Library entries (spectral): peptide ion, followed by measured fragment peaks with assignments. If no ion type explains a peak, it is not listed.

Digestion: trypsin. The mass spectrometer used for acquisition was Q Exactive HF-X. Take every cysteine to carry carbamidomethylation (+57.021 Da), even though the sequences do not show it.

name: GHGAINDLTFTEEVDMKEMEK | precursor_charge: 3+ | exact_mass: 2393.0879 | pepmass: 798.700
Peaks
[102.055,151] [imm E]  [110.071,335] [imm H]  [120.081,1000] [imm F]  [129.102,769] [y1-H2O+]
[130.086,232] [y1-NH3+]  [147.113,332] [y1+]  [167.093,201] [a2+]  [195.088,665] [b2+]
[252.109,176] [b3+]  [258.145,168] [y2-H2O+]  [276.155,134] [y2+]  [323.146,171] [b4+]
[436.230,147] [b5+]  [536.238,152] [y4+]  [664.334,168] [y5+]  [665.297,323] [b7+]
[778.385,273] [b8+]  [795.374,212] [y6+]  [861.424,288] [b9-H2O+]  [879.431,269] [b9+]
[910.400,349] [y7+]  [1009.470,255] [y8+]  [1138.511,219] [y9+]  [1267.554,203] [y10+]
[1368.601,235] [y11+]  [1515.672,127] [y12+]
//
Assignment confidence: confident